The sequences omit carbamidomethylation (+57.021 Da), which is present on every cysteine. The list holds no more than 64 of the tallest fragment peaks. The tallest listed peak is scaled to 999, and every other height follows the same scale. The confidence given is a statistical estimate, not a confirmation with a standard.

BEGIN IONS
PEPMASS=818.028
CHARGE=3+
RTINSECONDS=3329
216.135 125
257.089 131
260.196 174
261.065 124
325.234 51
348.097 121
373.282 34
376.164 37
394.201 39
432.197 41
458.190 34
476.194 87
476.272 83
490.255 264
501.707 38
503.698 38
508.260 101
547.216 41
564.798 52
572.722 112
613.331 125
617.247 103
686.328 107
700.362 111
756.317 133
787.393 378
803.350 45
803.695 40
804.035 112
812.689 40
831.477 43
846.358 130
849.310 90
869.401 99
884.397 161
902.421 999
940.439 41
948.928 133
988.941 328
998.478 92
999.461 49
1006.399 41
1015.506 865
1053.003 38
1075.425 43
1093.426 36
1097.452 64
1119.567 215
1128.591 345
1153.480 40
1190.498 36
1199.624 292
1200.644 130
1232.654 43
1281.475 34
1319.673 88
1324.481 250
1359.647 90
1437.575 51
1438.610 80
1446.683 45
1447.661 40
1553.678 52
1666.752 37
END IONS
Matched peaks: 260.196 [y2]; 476.272 [y4]; 613.331 [y5]; 700.362 [y6]; 787.393 [y7]; 394.201 [y7++]; 902.421 [y8]; 1015.506 [y9]; 508.260 [y9++]; 1128.591 [y10]; 564.798 [y10++]; 1199.624 [y11]; 1359.647 [y12]; 1446.683 [y13]; 988.941 [y17++]; 1053.003 [y18++]; 261.065 [b2]; 348.097 [b3]; 476.194 [b4]; 686.328 [b6]; 846.358 [b7]; 1006.399 [b8]; 503.698 [b8++]; 1093.426 [b9]; 547.216 [b9++]; 1324.481 [b11]; 1437.575 [b12]; 1153.480 [b20++]; 998.478 [y9-NH3]; 216.135 [internal SK]; 376.164 [internal CSK]
Peptide call: [Carbamyl]-GCSKPLCCSCALLDSSHSELK 99%
Mods: carbamylation on the N-terminus
Chemical formula: C97H162N30O36S4
Monoisotopic mass: 2451.0651 Da
Species: Homo sapiens
Precursor neutral mass: 2451.062 Da

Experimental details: Species sampled: Homo sapiens. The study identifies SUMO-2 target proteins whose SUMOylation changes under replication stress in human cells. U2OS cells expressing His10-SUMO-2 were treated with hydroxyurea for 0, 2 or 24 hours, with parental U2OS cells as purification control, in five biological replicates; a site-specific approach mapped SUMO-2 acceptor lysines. Sample details: strain: U2OS; treatment: hydroxyurea; time: 2 h; extract: His10-SUMO-2 conjugate purification (denaturing). The protease used was trypsin. Frag. method: HCD.